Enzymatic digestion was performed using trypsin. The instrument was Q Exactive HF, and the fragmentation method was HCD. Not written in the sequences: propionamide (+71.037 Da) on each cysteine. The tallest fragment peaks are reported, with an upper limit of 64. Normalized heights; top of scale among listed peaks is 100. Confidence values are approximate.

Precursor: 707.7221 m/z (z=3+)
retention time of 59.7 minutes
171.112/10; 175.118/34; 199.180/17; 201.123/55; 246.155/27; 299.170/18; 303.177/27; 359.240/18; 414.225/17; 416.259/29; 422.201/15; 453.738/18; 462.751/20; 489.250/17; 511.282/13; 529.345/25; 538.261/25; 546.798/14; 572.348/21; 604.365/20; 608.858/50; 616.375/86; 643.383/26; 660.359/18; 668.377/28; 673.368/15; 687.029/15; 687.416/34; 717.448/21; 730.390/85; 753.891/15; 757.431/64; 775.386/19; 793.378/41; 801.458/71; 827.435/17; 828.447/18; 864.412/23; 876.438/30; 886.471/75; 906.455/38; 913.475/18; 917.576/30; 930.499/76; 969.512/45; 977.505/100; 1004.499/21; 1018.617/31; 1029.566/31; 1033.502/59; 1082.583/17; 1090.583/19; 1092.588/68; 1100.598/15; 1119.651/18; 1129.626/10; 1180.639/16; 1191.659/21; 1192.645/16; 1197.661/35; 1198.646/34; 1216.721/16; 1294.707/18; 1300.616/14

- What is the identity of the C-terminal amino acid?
  R (arginine).

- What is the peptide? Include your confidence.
  * KGTVLCGPPPAVENASLIGAR (confident, 99%)

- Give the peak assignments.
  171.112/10 internal-AV; 175.118/34 y_1; 199.180/17 ?; 201.123/55 internal-TV; 246.155/27 y_2; 299.170/18 ?; 303.177/27 y_3; 359.240/18 ?; 414.225/17 b_8²⁺; 416.259/29 y_4; 422.201/15 ?; 453.738/18 ?; 462.751/20 b_9²⁺; 489.250/17 ?; 511.282/13 b_10²⁺; 529.345/25 y_5; 538.261/25 ?; 546.798/14 b_11²⁺; 572.348/21 ?; 604.365/20 ?; 608.858/50 ?; 616.375/86 y_6; 643.383/26 ?; 660.359/18 ?; 668.377/28 ?; 673.368/15 b_6; 687.029/15 ?; 687.416/34 y_7; 717.448/21 ?; 730.390/85 b_7; 753.891/15 ?; 757.431/64 ?; 775.386/19 ?; 793.378/41 ?; 801.458/71 y_8; 827.435/17 b_8; 828.447/18 ?; 864.412/23 ?; 876.438/30 ?; 886.471/75 ?; 906.455/38 ?; 913.475/18 y_9-NH3; 917.576/30 ?; 930.499/76 y_9; 969.512/45 ?; 977.505/100 ?; 1004.499/21 ?; 1018.617/31 ?; 1029.566/31 y_10; 1033.502/59 ?; 1082.583/17 y_11-H2O; 1090.583/19 ?; 1092.588/68 b_11; 1100.598/15 y_11; 1119.651/18 ?; 1129.626/10 ?; 1180.639/16 y_12-NH3; 1191.659/21 b_12; 1192.645/16 ?; 1197.661/35 y_12; 1198.646/34 ?; 1216.721/16 ?; 1294.707/18 y_13; 1300.616/14 ?

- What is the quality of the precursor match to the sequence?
  The calculated m/z comes out at 707.7210, for an error of +1.5 ppm.

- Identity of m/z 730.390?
  At m/z 730.390 the ion is b_7, which denotes the first 7 residues (KGTVLCG), charge 1+.

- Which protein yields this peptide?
  Neurocan core protein (NCAN, O14594), residues 1210 to 1230.